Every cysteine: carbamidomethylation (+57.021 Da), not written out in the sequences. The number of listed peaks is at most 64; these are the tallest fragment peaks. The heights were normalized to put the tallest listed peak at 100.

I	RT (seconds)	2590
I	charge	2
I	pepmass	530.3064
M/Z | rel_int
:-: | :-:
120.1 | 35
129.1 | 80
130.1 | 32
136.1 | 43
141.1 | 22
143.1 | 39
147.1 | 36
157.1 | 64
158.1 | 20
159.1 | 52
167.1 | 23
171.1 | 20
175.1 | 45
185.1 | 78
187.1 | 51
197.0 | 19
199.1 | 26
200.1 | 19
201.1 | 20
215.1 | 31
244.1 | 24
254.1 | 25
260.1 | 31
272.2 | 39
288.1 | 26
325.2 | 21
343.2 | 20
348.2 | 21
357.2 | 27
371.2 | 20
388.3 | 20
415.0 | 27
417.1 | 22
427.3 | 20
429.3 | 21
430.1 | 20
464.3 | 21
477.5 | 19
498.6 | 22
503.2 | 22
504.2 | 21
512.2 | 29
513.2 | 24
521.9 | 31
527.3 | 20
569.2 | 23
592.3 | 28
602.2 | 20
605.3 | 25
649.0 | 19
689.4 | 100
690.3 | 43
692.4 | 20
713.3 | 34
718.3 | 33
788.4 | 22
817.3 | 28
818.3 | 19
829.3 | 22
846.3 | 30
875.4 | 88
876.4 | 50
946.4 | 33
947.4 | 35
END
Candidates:
1. LASVSVDQIK (prob. 99%)
Modified residues: none; Elemental formula: C46H82N12O16; Monoisotopic mass: 1058.5972 Da; Precursor mass error: +1.0 ppm; Backbone bonds with an ion: 9 of 9; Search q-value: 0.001; Protein's organism: Exaiptasia diaphana; Measured neutral mass: 1058.598 Da; Order not shown by the fragments: none
Peaks accounted for: 147.1: y1 | 260.1: y2 | 388.3: y3 | 503.2: y4 | 602.2: y5 | 689.4: y6 | 788.4: y7 | 875.4: y8 | 946.4: y9 | 185.1: b2 | 272.2: b3 | 371.2: b4 | 129.1: y1-H2O | 167.1: b2-H2O | 254.1: b3-H2O | 157.1: a2 | 244.1: a3 | 343.2: a4 | 690.3: y6 13C | 876.4: y8 13C

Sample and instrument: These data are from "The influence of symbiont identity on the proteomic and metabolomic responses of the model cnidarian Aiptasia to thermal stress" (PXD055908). The sample was obtained from Exaiptasia diaphana. Recorded for this sample: material: host tissue fraction (symbionts removed). Protein cleavage by trypsin. Run on Orbitrap Fusion Lumos, fragmented with HCD. Expect fragment mass errors of up to 0.5 m/z.